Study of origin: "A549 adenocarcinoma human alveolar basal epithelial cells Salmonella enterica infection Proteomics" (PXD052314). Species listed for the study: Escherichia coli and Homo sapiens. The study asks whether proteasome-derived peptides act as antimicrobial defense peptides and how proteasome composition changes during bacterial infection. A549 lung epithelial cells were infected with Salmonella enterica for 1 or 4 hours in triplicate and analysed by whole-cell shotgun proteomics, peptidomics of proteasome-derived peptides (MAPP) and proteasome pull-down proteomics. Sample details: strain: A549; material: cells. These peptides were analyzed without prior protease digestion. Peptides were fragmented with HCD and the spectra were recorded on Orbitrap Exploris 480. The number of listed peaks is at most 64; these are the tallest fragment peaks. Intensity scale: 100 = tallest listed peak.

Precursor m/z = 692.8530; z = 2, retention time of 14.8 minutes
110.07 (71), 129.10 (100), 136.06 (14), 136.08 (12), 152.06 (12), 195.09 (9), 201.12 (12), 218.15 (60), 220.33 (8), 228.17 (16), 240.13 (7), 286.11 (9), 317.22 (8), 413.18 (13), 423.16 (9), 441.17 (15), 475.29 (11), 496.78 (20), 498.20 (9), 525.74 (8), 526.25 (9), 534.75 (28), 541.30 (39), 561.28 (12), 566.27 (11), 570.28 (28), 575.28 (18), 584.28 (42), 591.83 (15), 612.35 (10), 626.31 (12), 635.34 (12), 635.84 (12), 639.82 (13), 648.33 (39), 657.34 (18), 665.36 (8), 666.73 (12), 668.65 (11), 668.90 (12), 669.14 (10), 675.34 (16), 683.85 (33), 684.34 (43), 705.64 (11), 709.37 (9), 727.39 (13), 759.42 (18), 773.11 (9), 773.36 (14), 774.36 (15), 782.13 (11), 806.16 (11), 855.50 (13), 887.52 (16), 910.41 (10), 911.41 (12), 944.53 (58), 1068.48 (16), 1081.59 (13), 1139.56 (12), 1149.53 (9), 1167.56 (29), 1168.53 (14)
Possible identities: {"DSTHGKFHGTVKA": 0.99}
Bond coverage: 11 of 12; Species: Homo sapiens; Measured neutral mass: 1383.691 Da
Assigned peaks:
110.07 71 imm. H
129.10 100 unassigned
136.06 14 unassigned
136.08 12 unassigned
152.06 12 unassigned
195.09 9 HG internal
201.12 12 y2-NH3
218.15 60 y2
220.33 8 unassigned
228.17 16 VK internal
240.13 7 unassigned
286.11 9 b3-H2O
317.22 8 y3
413.18 13 a4
423.16 9 b4-H2O
441.17 15 b4
475.29 11 y5
496.78 20 unassigned
498.20 9 b5
525.74 8 b10-H2O 2+
526.25 9 b10-H2O 2+ isotope
534.75 28 b10 2+
541.30 39 y10 2+
561.28 12 unassigned
566.27 11 unassigned
570.28 28 unassigned
575.28 18 b11-H2O 2+
584.28 42 b11 2+
591.83 15 y11 2+
612.35 10 y6
626.31 12 unassigned
635.34 12 y12 2+
635.84 12 unassigned
639.82 13 b12-NH3 2+
648.33 39 b12 2+
657.34 18 unassigned
665.36 8 unassigned
666.73 12 unassigned
668.65 11 unassigned
668.90 12 unassigned
669.14 10 unassigned
675.34 16 unassigned
683.85 33 prec-H2O 2+
684.34 43 prec-NH3 2+
705.64 11 unassigned
709.37 9 unassigned
727.39 13 unassigned
759.42 18 y7
773.11 9 unassigned
773.36 14 b7
774.36 15 unassigned
782.13 11 unassigned
806.16 11 unassigned
855.50 13 unassigned
887.52 16 y8
910.41 10 b8
911.41 12 b8 isotope
944.53 58 y9
1068.48 16 b10
1081.59 13 y10
1139.56 12 a11
1149.53 9 b11-H2O
1167.56 29 b11
1168.53 14 unassigned